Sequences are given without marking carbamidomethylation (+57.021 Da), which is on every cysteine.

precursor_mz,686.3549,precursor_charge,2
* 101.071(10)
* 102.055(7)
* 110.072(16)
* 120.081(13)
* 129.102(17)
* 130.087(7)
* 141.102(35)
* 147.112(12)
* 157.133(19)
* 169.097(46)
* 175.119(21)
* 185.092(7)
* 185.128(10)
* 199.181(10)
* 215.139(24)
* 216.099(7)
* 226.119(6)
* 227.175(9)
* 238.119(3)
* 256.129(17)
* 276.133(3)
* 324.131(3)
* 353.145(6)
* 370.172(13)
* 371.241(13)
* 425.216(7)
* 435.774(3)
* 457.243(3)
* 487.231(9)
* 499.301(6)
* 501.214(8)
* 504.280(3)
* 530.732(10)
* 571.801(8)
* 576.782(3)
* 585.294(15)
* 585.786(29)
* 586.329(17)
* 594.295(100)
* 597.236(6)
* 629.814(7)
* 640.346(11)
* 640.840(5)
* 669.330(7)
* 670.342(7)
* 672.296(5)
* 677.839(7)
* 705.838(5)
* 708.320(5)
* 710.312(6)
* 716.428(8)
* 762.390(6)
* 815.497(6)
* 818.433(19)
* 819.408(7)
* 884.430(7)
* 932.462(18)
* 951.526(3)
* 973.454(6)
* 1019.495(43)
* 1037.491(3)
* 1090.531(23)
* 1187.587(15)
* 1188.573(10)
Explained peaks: 101.071: Q immonium, 141.102: AP-CO internal, 157.133: a2, 169.097: AP internal, 185.128: b2, 215.139: y2, 216.099: SQ internal, 238.119: PAS-H2O internal, 256.129: PAS internal, 370.172: PASN internal, 371.241: y3, 499.301: y4, 501.214: PASNM internal, 585.294: y11-H2O 2+, 585.786: y11-NH3 2+, 586.329: y5, 594.295: y11 2+, 629.814: y12 2+, 677.839: p-NH3 2+, 932.462: y8, 1019.495: y9, 1090.531: y10, 1187.587: y11
Best match: LAPASNMTSQRPV, 99%
PTMs: none; Mass error: -1.7 ppm; Backbone bonds with an ion: 9 of 12; Source protein: Nuclear receptor coactivator 5 (NCOA5, Q9HCD5); Position in protein: 516-528; Organism: Homo sapiens

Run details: Sample species: Homo sapiens. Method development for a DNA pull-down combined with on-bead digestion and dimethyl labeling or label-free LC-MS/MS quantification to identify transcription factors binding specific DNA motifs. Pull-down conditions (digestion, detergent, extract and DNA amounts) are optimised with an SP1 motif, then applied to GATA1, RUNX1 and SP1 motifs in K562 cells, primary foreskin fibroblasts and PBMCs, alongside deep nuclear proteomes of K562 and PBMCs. Sample details: material: peripheral blood mononuclear cell nuclear extract; treatment: none (nuclear proteome); extract: nuclear extract, FASP digest; method: label-free, SAX fractionation; fraction: SAX pH 11. Fragmentation used: HCD.